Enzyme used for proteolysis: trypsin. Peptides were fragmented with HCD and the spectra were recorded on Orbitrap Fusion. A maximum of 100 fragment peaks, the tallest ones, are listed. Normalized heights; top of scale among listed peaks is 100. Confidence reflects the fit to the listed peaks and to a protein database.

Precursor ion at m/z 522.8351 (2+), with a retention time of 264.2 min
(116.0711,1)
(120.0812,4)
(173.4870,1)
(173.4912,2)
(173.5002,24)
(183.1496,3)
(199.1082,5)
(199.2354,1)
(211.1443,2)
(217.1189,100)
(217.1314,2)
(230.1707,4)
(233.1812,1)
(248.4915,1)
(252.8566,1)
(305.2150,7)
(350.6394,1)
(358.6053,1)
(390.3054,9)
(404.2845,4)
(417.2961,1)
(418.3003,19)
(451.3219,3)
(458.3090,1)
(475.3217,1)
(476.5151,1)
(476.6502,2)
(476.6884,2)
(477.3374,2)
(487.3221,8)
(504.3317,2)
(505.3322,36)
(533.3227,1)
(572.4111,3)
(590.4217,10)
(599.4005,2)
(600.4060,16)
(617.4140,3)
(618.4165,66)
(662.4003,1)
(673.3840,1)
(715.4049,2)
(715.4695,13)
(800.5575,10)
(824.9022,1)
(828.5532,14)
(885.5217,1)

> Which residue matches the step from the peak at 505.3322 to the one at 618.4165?
Measured gap 113.0843 versus residue mass 113.0841: a match to leucine or isoleucine (L/I).

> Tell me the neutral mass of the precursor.
1043.656 Da, which is the difference m/z − 1.00728 multiplied by 2.

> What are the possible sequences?
- [TMTpro]-ISLPLPT [0.90]

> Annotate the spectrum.
217.1189: y2, 418.3003: b1, 505.3322: b2, 618.4165: b3, 715.4695: b4, 828.5532: b5, 199.1082: y2-18, 487.3221: b2-18, 600.4060: b3-18, 390.3054: a1, 477.3374: a2, 590.4217: a3, 800.5575: a5, 183.1496: internal LP-28, 211.1443: internal LP, 305.2150: whole tag

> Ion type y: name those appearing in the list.
y2.

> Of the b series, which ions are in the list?
b1, b2, b3, b4 and b5.